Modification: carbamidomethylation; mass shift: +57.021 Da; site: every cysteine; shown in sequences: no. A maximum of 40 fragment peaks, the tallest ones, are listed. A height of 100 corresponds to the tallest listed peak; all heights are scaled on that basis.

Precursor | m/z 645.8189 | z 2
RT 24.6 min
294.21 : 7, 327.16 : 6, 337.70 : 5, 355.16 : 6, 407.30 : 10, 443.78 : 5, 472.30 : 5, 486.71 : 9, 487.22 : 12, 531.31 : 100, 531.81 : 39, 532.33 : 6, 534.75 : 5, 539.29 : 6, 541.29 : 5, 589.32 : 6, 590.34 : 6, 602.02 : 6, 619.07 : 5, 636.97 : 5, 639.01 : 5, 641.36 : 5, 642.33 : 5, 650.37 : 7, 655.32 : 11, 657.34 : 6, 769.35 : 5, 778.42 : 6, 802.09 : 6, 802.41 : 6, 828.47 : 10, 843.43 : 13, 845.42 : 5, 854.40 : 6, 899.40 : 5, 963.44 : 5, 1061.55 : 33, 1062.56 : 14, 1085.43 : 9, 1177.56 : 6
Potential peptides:
  NDPSVQQDIKF (0.99)
Precursor error: -1.5 ppm
Bonds covered: 7 of 10
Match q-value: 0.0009
Protein's organism: Homo sapiens
Measured neutral mass: 1289.623 Da
Fragment annotation: y9^2 531.31; y9 1061.55; y9+i 1062.56; y3 407.30; y5 650.37; y2 294.21; b3 327.16; y6 778.42; precursor-H2O^2 636.97; b6 641.36; b7 769.35

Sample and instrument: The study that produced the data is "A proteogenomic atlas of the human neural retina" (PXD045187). This sample is of Homo sapiens origin. Recorded for this sample: material: neural retina; clinical group: healthy (no visual impairment). Proteolytic enzyme: chymotrypsin. These spectra were measured on timsTOF Pro 2. Expect fragment mass errors of up to 0.5 m/z.